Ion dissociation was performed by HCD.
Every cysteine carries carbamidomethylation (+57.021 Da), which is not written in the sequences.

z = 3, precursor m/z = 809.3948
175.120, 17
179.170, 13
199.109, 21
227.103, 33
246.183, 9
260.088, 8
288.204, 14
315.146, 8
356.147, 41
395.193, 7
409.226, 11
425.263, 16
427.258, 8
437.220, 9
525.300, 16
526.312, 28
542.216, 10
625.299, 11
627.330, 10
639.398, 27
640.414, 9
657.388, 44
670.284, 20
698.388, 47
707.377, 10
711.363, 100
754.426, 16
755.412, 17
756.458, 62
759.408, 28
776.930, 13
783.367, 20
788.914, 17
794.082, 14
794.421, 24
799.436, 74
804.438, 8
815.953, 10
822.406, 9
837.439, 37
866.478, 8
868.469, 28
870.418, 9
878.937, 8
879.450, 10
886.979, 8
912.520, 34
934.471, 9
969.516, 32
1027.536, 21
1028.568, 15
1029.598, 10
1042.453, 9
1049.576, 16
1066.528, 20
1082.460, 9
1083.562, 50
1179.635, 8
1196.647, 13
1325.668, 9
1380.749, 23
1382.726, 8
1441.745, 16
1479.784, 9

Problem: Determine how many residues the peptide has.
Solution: The peptide has 21 residues.

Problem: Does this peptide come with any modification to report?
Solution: None.

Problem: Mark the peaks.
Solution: 175.120 = y1 | 199.109 = a2 | 227.103 = b2 | 260.088 = int SGD | 288.204 = y2 | 356.147 = b3 | 425.263 = y3 | 526.312 = y4 | 639.398 = y5 | 670.284 = b5 | 754.426 = y6 | 783.367 = b6 | 822.406 = y15++ | 868.469 = y7 | 878.937 = y16++ | 934.471 = y17-NH3++ | 969.516 = y8 | 1042.453 = b9 | 1066.528 = y9-NH3 | 1083.562 = y9 | 1196.647 = y10

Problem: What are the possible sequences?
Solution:
1) PEEWQLSGDSTLNTNDLTHLR - 0.99

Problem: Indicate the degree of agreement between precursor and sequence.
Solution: Theoretical m/z = 809.3909, thus error = +4.8 ppm.